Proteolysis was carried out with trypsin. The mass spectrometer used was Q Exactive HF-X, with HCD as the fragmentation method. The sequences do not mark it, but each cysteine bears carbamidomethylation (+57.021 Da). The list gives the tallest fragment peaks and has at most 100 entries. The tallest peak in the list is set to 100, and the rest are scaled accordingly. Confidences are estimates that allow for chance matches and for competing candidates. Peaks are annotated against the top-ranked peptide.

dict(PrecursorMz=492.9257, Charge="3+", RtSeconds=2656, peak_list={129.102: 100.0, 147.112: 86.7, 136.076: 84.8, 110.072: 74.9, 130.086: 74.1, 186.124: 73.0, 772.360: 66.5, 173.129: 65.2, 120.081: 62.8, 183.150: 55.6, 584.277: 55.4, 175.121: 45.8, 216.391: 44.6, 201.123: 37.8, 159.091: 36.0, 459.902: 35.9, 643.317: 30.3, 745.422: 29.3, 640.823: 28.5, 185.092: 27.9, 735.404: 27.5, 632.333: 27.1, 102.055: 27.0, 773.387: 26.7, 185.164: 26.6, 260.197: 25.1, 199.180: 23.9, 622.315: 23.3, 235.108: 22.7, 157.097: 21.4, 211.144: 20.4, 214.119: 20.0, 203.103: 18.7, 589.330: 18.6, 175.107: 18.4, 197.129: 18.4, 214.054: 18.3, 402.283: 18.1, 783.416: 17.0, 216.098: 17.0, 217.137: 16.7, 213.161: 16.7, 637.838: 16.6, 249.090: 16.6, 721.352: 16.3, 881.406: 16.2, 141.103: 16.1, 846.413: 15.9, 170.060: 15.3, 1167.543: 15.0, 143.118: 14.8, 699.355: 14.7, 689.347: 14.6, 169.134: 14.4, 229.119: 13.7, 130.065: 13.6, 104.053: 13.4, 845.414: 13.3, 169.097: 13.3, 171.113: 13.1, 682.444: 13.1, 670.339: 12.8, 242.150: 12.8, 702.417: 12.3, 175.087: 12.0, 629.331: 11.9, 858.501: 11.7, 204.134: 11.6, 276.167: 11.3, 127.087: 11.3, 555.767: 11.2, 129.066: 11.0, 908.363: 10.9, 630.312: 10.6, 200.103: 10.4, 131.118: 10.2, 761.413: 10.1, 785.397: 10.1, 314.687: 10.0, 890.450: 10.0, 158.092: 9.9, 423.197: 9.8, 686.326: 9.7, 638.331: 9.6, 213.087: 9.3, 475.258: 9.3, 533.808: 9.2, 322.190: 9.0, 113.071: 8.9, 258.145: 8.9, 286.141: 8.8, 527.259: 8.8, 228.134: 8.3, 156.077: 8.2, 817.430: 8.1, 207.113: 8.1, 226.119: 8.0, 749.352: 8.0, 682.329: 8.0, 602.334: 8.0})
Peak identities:
ion	m/z
imm. E	102.055
y1-H2O+	129.102
y1-NH3+	130.086
imm. Y	136.076
y1+	147.112
a2+	169.134
b2+	197.129
int LGG	228.134
y2+	260.197
y5-H2O++	314.687
y12+++	459.902
y8++	527.259
y9++	555.767
y10++	584.277
y11++	640.823
y12++	689.347
y6+	761.413
y7+	890.450
y10+	1167.543
Sequence: VPLGGYEDEKELK
Chance of being right: 0.99
Share of listed intensity explained: 28%
Backbone bonds with an ion: 9 of 12
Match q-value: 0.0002
Residues whose order the peaks leave open: D8-E11